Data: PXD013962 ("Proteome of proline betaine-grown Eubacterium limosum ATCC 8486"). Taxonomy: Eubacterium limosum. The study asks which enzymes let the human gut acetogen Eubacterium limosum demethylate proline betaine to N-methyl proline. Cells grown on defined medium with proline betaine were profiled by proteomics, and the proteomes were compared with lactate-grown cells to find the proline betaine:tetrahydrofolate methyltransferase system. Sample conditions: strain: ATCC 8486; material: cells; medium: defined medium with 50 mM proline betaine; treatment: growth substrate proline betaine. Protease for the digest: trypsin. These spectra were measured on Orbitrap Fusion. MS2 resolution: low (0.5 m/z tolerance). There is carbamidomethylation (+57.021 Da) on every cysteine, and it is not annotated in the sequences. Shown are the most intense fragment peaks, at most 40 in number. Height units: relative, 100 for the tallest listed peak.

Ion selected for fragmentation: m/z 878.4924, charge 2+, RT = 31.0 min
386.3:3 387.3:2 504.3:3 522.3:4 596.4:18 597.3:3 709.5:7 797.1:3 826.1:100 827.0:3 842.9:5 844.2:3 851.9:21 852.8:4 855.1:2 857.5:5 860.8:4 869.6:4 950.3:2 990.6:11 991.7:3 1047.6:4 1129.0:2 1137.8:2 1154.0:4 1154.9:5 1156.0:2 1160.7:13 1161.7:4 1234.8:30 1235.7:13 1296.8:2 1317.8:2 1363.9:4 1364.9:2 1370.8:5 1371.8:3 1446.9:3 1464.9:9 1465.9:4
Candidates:
1) YKTEPFPAIIPIPNR (0.99)
Modified residues: none
Calculated monoisotopic mass: 1754.9719 Da
Error: -1.0 ppm
Bond coverage: 9 of 14
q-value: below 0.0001
Protein match: V-type ATP synthase subunit F (B2M23_17665, A0AAC9QXC4)
Protein's organism: Eubacterium limosum
Neutral mass: 1754.970 Da
Residues the ladder does not order: P7-I9, P11-I12, P13-R15
Fragment matches:
386.3 3 y3+
387.3 2 ?
504.3 3 b4-H2O+
522.3 4 b4+
596.4 18 y5+
597.3 3 y5+ iso1
709.5 7 y6+
797.1 3 y14++
826.1 100 ?
827.0 3 ?
842.9 5 ?
844.2 3 ?
851.9 21 ?
852.8 4 ?
855.1 2 ?
857.5 5 ?
860.8 4 ?
869.6 4 prec-H2O++
950.3 2 ?
990.6 11 y9+
991.7 3 y9+ iso1
1047.6 4 b9+
1129.0 2 ?
1137.8 2 y10+
1154.0 4 ?
1154.9 5 ?
1156.0 2 ?
1160.7 13 b10+
1161.7 4 b10+ iso1
1234.8 30 y11+
1235.7 13 y11+ iso1
1296.8 2 ?
1317.8 2 ?
1363.9 4 y12+
1364.9 2 y12+ iso1
1370.8 5 b12+
1371.8 3 b12+ iso1
1446.9 3 y13-H2O+
1464.9 9 y13+
1465.9 4 y13+ iso1